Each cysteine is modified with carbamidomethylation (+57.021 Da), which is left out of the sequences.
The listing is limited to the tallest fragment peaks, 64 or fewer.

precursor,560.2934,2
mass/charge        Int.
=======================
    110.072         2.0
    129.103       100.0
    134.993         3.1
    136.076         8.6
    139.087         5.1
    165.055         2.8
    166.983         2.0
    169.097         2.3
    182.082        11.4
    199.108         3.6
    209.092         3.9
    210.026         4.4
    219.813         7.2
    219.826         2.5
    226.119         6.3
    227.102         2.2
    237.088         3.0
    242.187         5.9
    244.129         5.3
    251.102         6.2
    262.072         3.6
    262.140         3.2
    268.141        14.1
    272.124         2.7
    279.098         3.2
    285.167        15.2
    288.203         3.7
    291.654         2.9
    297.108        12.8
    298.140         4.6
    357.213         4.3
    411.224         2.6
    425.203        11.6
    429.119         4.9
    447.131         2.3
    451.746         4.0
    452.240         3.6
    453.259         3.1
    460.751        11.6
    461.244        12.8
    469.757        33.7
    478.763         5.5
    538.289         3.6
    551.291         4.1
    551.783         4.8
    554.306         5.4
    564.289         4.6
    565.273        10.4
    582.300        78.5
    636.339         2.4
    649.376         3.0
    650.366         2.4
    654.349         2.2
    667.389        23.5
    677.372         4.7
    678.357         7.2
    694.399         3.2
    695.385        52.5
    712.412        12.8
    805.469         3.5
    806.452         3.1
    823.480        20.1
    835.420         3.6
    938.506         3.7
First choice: QRPAEIKDY
Assignment confidence: 99%
Modified residues: none
Formula: C49H78N14O16
Explained intensity: 66%
Backbone bonds with an ion: 6 of 8
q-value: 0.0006
From protein: Keratin, type I cytoskeletal 14 (KRT14, P02533)
Residues: 154-162
Neutral mass: 1118.572 Da
Termini: one end was not made by the enzyme
Order taken from the database: Q1-R2, P3-A4
Annotation: 182.082 is y1 +Y; 297.108 is y2 +D; 425.203 is y3 +K; 538.289 is y4 +I; 835.420 is y7 +PAE; 285.167 is b2 +QR; 453.259 is b4 +PA; 582.300 is b5 +E; 291.654 is b5++; 695.385 is b6 +I; 823.480 is b7 +K; 938.506 is b8 +D; 469.757 is b8++; 279.098 is y2-H2O; 268.141 is b2-NH3; 564.289 is b5-H2O; 565.273 is b5-NH3; 677.372 is b6-H2O; 678.357 is b6-NH3; 805.469 is b7-H2O; 806.452 is b7-NH3; 460.751 is b8-H2O++; 461.244 is b8-NH3++; 554.306 is a5; 667.389 is a6; 551.291 is p-H2O++; 551.783 is p-NH3++; 169.097 is int PA; 242.187 is int IK; 244.129 is int KD; 298.140 is int PAE; 357.213 is int IKD; 411.224 is int PAEI; 654.349 is int PAEIKD; 136.076 is immonium Y

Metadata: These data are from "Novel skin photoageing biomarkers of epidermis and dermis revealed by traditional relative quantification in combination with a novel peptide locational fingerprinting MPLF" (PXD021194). Sample: Homo sapiens. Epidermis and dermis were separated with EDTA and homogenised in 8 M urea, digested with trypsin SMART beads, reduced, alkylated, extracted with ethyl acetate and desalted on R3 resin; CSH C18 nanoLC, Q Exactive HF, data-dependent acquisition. Sample conditions: material: skin epidermis. Protease: trypsin. Frag. method: HCD.